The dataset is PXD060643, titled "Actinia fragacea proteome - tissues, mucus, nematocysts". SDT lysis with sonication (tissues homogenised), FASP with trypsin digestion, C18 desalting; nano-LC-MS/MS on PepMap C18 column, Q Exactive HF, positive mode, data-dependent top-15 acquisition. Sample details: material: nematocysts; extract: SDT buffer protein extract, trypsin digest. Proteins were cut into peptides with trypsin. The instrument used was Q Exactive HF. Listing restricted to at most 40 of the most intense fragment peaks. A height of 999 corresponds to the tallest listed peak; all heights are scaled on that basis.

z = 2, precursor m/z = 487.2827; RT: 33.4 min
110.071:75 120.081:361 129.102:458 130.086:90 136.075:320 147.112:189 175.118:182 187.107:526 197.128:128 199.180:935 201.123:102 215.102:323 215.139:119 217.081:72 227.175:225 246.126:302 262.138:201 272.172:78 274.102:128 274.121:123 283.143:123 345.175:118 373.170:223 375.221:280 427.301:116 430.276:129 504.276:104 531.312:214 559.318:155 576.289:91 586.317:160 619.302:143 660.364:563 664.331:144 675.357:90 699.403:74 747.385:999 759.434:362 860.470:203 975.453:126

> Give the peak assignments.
[(129.102, "y1-H2O+"), (130.086, "y1-NH3+"), (147.112, "y1+"), (199.180, "a2+"), (201.123, "int(LS)"), (217.081, "int(SE)"), (227.175, "b2+"), (262.138, "y2+"), (274.102, "int(SEG)"), (373.170, "int(SEGV)"), (375.221, "y3+"), (531.312, "y5+"), (747.385, "y7+"), (860.470, "y8+")]

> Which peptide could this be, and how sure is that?
LLSEGVIDK
Match probability: 0.99
Other candidates: none in contention
Further peaks fit a co-eluting peptide: DVVTEAAIR, charge 2, m/z 487.27; its peaks: y1+ 175.118, b2+ 215.102, y4+ 430.276, y5+ 559.318, y6+ 660.364, y7+ 759.434